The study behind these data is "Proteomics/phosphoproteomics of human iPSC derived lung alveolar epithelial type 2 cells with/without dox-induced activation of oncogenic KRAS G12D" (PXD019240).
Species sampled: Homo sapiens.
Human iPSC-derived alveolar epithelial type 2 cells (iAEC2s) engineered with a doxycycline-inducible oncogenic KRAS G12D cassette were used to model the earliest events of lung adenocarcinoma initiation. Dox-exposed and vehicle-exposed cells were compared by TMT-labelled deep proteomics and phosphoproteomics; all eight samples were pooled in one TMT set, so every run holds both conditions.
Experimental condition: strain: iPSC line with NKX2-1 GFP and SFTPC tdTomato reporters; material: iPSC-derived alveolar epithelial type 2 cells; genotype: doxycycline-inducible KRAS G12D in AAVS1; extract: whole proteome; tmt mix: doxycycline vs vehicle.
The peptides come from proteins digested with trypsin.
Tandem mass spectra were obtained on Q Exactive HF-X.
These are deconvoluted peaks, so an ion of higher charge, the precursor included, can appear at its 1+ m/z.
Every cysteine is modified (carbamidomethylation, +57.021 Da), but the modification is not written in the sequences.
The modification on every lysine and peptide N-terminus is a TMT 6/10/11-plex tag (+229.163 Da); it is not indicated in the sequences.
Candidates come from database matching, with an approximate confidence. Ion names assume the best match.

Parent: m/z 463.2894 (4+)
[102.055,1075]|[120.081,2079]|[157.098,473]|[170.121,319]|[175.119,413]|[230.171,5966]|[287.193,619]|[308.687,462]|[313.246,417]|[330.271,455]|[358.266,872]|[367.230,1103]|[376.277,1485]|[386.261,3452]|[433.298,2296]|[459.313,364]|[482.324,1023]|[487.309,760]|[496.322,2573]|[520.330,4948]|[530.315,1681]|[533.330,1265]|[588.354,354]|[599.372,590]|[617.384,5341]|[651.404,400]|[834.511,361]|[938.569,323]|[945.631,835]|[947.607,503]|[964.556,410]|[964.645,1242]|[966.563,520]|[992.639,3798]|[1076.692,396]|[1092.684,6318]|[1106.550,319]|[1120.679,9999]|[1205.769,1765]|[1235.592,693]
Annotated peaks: 376.277 = y(1), 433.298 = y(2), 520.330 = y(3), 617.384 = y(4), 287.193 = b(1), 386.261 = b(2), 533.330 = b(3), 496.322 = b(5)++, 1120.679 = b(6), 599.372 = y(4)-H2O, 358.266 = a(2), 1092.684 = a(6), 459.313 = internal TK, 487.309 = internal KE, 588.354 = internal TKE, 102.055 = Imm-E, 120.081 = Imm-F, 230.171 = tag ion
Peptide call: GVFTKELPSGK - 99%
PTMs: only the fixed ones | Chemical formula: C77[13C]12H147N16[15N]3O22 | Precursor error: +0.2 ppm | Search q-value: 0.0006 | Stretches of unproven order: T4-K5